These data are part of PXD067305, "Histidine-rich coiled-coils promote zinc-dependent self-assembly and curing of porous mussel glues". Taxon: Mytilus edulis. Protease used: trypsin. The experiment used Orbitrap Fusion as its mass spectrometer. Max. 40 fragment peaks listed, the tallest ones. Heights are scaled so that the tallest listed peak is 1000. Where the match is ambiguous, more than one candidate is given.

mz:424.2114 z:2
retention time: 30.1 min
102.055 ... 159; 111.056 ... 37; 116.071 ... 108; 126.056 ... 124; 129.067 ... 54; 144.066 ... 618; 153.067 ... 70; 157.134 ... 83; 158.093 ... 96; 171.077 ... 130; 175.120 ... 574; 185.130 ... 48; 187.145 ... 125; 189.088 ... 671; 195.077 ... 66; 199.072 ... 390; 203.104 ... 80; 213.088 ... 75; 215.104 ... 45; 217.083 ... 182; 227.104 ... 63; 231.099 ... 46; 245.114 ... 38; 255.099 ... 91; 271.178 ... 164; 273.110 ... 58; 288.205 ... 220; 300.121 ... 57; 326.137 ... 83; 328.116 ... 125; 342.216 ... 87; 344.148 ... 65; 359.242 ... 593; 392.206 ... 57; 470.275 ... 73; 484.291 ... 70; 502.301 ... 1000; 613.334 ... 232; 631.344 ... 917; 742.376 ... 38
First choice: DTEE[Methyl]ALR
Posterior probability: 0.90
Monoisotopic mass: 846.4083 Da
Share of listed intensity explained: 79%
Backbone bonds with an ion: 5 of 6
Source protein: Paramyosin (MEDL_24660, A0A8S3RM96)
Species: Mytilus edulis
Matched peaks: [(502.301, "y4"), (631.344, "y5"), (189.088, "a2"), (359.242, "y3"), (175.120, "y1"), (199.072, "b2-H2O"), (613.334, "y5-H2O"), (288.205, "y2"), (217.083, "b2"), (271.178, "y2-NH3"), (102.055, "Imm-E"), (328.116, "b3-H2O"), (158.093, "y1-NH3"), (255.099, "int(EE[Methyl]-H2O)"), (342.216, "y3-NH3"), (157.134, "int(AL-CO)"), (326.137, "int(EE[Methyl]A-H2O)"), (203.104, "int(TE-CO)"), (213.088, "int(TE-H2O)"), (484.291, "y4-H2O"), (344.148, "int(EE[Methyl]A)"), (273.110, "int(EE[Methyl])"), (185.130, "int(AL)"), (231.099, "int(TE)"), (215.104, "int(E[Methyl]A)"), (245.114, "int(EE[Methyl]-CO)")]